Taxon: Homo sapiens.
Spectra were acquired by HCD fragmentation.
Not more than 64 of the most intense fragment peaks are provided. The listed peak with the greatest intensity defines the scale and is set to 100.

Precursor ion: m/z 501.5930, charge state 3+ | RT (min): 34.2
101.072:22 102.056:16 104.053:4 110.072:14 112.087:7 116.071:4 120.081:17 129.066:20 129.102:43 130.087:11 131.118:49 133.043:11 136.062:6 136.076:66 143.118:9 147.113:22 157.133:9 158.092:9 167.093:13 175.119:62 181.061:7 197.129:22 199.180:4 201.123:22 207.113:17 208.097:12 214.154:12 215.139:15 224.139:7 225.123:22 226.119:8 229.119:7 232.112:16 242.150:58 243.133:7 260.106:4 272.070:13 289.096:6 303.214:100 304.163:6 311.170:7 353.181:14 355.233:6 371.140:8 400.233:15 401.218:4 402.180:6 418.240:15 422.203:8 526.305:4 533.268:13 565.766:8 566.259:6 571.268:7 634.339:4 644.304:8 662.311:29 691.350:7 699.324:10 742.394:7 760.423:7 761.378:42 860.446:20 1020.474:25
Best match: LQIQC[+57.0215]VVEDDKVG [90%]
Modified residues: carbamidomethylation on C5
Calculated mass: 1501.7446 Da
Bond coverage: 8 of 12
Residues whose order the peaks leave open: L1-Q2, D10-G13
Peak identities: 101.072: Imm-Q; 102.056: Imm-E; 133.043: Imm-C(cam); 214.154: a2; 224.139: b2-H2O; 225.123: b2-NH3; 242.150: b2; 355.233: b3; 418.240: y4; 422.203: y8-NH3 2+; 533.268: y5; 565.766: y10-H2O 2+; 566.259: y10-NH3 2+; 644.304: y6-H2O; 662.311: y6; 742.394: b6; 761.378: y7; 860.446: y8; 1020.474: y9